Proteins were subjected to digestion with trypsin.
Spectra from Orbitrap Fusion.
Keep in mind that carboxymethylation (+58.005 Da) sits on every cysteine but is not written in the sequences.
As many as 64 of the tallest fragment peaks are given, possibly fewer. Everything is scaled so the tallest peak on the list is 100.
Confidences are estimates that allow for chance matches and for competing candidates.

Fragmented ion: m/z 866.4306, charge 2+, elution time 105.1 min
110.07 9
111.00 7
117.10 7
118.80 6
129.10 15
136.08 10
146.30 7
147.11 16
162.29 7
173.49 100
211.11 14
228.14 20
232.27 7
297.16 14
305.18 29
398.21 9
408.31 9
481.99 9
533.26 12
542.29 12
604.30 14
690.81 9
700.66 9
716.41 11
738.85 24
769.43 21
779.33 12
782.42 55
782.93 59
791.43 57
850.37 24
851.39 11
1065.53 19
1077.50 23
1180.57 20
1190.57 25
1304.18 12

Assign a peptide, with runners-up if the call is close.
  VQTNVLNIANEDCIK [99%]

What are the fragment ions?
147.11 y1; 779.33 y6; 850.37 y7; 1077.50 y9; 1190.57 y10; 228.14 b2; 542.29 b5; 769.43 b7; 129.10 y1-H2O; 211.11 b2-NH3

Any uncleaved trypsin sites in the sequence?
The peptide contains none.

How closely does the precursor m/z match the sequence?
From the calculated m/z, 866.4327, an error of -2.5 ppm follows.

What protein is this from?
Teneurin-3 (TENM3, Q9P273), residues 2509 to 2523.

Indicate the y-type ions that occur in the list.
y1, y6, y7, y9 and y10.